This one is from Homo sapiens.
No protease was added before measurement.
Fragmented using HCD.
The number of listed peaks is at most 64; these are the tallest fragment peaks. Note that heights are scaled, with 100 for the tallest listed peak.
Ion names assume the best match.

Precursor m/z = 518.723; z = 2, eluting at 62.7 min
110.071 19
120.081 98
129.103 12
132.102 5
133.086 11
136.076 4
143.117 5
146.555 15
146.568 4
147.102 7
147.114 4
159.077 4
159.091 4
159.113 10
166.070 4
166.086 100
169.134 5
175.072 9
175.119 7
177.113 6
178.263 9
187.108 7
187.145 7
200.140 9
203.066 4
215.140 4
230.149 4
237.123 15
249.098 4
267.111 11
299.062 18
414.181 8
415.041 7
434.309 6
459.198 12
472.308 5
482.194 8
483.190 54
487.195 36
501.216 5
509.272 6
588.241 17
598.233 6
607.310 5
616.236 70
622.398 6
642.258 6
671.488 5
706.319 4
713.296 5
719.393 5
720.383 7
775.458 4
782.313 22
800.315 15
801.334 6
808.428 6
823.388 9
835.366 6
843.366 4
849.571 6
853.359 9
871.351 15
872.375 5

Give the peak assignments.
110.07 (imm(H)) | 120.08 (imm(F)) | 159.08 (int. SA) | 166.09 (y1) | 175.07 (a2) | 203.07 (b2) | 237.12 (y2) | 249.10 (int. HE-H2O) | 267.11 (int. HE) | 459.20 (a4) | 487.20 (b4) | 588.24 (a5) | 598.23 (b5-H2O) | 616.24 (b5) | 713.30 (b6) | 782.31 (b7-H2O) | 800.32 (b7) | 843.37 (a8) | 853.36 (b8-H2O) | 871.35 (b8)

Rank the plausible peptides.
DSFHEPSAF - almost certain, 99%

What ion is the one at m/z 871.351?
For m/z 871.351, the assignment is b8: the first 8 residues (DSFHEPSA), charge 1+.

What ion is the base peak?
For m/z 166.086, the assignment is y1: the last residue (F), charge 1+.

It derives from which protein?
Antizyme inhibitor 1 (AZIN1, O14977), residues 387 to 395.

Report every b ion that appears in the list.
b2, b4, b5, b6, b7 and b8.